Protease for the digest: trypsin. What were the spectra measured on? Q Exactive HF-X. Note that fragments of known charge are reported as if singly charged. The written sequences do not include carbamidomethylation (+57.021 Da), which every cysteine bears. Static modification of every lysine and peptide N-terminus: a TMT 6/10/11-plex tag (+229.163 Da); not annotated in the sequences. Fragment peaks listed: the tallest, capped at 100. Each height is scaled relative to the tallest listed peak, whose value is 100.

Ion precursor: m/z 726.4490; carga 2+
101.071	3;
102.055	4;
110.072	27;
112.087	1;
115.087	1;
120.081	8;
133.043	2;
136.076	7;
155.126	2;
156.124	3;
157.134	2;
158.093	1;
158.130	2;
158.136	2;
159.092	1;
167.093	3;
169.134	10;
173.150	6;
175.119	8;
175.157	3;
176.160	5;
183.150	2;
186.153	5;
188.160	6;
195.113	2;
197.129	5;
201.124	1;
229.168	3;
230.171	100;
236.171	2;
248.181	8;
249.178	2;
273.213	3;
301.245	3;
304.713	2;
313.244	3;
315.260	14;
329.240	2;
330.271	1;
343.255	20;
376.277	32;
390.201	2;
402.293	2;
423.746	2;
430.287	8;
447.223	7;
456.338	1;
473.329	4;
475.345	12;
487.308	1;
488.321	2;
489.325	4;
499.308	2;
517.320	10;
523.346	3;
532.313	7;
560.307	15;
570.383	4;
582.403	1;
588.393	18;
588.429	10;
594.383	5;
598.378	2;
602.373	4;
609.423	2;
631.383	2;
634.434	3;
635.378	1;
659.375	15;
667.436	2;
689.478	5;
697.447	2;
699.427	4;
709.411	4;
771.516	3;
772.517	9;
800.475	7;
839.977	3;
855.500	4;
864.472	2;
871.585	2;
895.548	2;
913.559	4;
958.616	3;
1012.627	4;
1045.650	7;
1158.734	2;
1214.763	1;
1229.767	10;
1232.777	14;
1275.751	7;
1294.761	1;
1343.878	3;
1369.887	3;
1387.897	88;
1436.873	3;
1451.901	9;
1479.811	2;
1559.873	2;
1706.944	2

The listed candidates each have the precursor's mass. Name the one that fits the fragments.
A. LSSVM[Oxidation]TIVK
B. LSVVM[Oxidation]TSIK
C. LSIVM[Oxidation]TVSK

Final answer: A, LSSVM[Oxidation]TIVK. Matching b and y ions: 8 for A, 3 for B and 3 for C.

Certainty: high
Fragment annotation:
230.171 → whole tag
376.277 → y1
343.255 → b1
315.260 → a1
475.345 → y2
588.429 → y3
517.320 → b3
1451.901 → precursor
772.517 → y5-CH4SO
430.287 → b2
800.475 → b6-CH4SO
1045.650 → y8-CH4SO
689.478 → y4
699.427 → b5-CH4SO
913.559 → b7-CH4SO
1012.627 → b8-CH4SO
489.325 → a3
958.616 → y7-CH4SO
402.293 → a2
871.585 → y6-CH4SO
499.308 → b3-H2O
864.472 → b6
598.378 → b4-H2O